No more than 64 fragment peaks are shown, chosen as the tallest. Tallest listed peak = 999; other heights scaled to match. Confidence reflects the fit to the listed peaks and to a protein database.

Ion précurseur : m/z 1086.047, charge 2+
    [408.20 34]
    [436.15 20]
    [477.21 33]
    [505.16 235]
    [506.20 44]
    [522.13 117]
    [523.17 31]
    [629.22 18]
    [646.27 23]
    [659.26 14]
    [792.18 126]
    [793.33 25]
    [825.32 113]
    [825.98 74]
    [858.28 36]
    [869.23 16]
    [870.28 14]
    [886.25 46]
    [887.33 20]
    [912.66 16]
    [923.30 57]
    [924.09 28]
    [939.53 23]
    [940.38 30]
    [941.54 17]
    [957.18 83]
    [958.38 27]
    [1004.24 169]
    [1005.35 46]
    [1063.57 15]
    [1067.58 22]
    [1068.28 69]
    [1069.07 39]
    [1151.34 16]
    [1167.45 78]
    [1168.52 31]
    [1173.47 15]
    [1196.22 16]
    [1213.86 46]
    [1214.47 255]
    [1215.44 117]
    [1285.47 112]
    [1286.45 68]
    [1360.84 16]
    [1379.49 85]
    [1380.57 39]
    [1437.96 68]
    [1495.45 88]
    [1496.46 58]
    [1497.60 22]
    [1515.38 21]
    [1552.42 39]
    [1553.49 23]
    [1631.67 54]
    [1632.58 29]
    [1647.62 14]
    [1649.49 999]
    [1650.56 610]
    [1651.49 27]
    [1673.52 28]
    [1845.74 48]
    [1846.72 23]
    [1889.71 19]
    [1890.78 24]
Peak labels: 792.18 = y6; 1004.24 = y8; 1214.47 = y10; 1285.47 = y11; 1495.45 = y13; 1649.49 = y15; 825.32 = y15^2; 1845.74 = y17; 923.30 = y17^2; 522.13 = b6; 886.25 = b10; 957.18 = b11; 1167.45 = b13; 1379.49 = b15; 1673.52 = b17; 1889.71 = b19; 1631.67 = y15-18; 505.16 = b6-17; 869.23 = b10-17; 940.38 = b11-17; 858.28 = a10; 506.20 = b6-17 iso1; 523.17 = b6 iso1; 793.33 = y6 iso1; 887.33 = b10 iso1; 941.54 = b11-17 iso1; 958.38 = b11 iso1; 1005.35 = y8 iso1; 1168.52 = b13 iso1; 1215.44 = y10 iso1; 1286.45 = y11 iso1; 1496.46 = y13 iso1; 1650.56 = y15 iso1; 1846.72 = y17 iso1; 1890.78 = b19 iso1
Leading candidate: GPGNPVPGPLAPLPDYMSEEK(+6) (99%)
Modified residues: a heavy SILAC label on K21 | Molecular formula: C91[13C]6H149N23O31S | Backbone bonds with an ion: 9 of 20 | Residues whose order the peaks leave open: G1-N4, P5-V6, P7-G8, P9-L10, P12-L13, P14-D15, Y16-M17, S18-E19, E20-K21

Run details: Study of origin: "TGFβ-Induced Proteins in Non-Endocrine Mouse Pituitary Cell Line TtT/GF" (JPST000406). The sample was sourced from Mus musculus. Sample details: strain: TtT/GF; material: cultured cells; silac mix: vehicle (light) and SB431542 TGFβ receptor I inhibitor (heavy); fraction: fraction 2. Protein digestion was performed with trypsin. Run on LTQ Orbitrap. Fragment m/z values are accurate only to about 0.5.